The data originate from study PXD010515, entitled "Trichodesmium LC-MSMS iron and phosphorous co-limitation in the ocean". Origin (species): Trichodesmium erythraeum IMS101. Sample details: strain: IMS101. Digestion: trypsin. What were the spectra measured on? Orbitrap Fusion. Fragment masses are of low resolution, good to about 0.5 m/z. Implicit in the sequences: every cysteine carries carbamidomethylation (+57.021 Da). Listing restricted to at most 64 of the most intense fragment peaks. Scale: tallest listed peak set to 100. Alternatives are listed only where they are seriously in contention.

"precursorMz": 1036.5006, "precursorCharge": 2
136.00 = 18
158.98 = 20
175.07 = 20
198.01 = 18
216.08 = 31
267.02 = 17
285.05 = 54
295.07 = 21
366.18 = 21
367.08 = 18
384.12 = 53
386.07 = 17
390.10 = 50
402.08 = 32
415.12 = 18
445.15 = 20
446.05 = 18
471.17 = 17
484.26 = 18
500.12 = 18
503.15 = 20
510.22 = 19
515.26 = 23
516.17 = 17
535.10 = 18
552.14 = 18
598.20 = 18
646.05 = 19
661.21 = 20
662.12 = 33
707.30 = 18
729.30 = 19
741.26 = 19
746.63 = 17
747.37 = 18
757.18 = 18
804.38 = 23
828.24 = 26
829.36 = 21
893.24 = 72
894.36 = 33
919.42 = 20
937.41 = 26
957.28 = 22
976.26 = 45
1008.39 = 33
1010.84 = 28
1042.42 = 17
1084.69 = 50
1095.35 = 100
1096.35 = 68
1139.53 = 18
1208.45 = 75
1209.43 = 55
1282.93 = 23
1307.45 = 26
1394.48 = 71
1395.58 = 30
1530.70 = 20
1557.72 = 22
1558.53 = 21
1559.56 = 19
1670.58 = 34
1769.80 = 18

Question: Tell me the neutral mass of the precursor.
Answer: The expression (m/z − 1.00728) × 2 evaluates to 2070.987 Da.

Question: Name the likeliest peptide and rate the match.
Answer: NTSVLYSVISDSMVADNTR
Est. probability: 99%
Not ruled out: none

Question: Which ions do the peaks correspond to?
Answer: 136.00 Imm-Y, 175.07 y1, 198.01 b2-18, 216.08 b2, 285.05 b3-18, 384.12 b4-18, 390.10 y3, 402.08 b4, 515.26 b5, 661.21 b6-17, 747.37 b7-18, 893.24 y8, 894.36 y8 iso1, 1008.39 y9, 1095.35 y10, 1096.35 y10 iso1, 1208.45 y11, 1209.43 y11 iso1, 1307.45 y12, 1394.48 y13, 1395.58 y13 iso1, 1557.72 y14, 1558.53 y14 iso1, 1670.58 y15, 1769.80 y16

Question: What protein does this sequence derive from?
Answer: Bifunctional protein GlmU (glmU, Q118R6), residues 312 to 330.

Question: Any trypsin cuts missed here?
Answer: Count: 0.